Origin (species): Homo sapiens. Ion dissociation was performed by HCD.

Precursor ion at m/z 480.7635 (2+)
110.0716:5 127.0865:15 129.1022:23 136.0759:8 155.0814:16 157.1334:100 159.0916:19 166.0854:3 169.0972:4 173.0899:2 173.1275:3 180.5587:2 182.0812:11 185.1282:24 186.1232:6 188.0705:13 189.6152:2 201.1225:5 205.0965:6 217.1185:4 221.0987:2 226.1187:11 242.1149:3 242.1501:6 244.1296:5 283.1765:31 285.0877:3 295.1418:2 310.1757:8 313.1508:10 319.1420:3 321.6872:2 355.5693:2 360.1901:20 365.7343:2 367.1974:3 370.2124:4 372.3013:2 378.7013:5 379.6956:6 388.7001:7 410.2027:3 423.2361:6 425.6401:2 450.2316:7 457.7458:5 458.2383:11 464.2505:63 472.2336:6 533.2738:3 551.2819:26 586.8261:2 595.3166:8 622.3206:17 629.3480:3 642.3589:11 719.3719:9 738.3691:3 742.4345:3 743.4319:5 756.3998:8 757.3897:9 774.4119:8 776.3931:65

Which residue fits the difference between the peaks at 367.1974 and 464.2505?
Between the peaks lies a gap of 97.0531, matching proline (P), for which the residue mass is 97.0528.

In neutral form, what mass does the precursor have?
Evaluating 2 × (m/z − 1.00728) gives 959.512 Da.

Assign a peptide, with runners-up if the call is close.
{"AIGPASPGKY": "90%"}

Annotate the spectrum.
a2 157.1334 | y8 776.3931 | y4 464.2505 | int. PGK 283.1765 | y5 551.2819 | b2 185.1282 | y7++ 360.1901 | y6 622.3206 | int. GP 155.0814 | int. GP-CO 127.0865 | y1 182.0812 | int. GPA 226.1187 | int. GPAS 313.1508 | y7 719.3719 | y2 310.1757 | immonium Y 136.0759 | y8++ 388.7001 | b3 242.1501 | y8-H2O++ 379.6956 | int. GK 186.1232 | int. PA 169.0972 | y3 367.1974 | int. PASPG 410.2027 | int. SPG 242.1149 | y5-H2O 533.2738

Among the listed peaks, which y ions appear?
y1, y2, y3, y4, y5, y6, y7 and y8.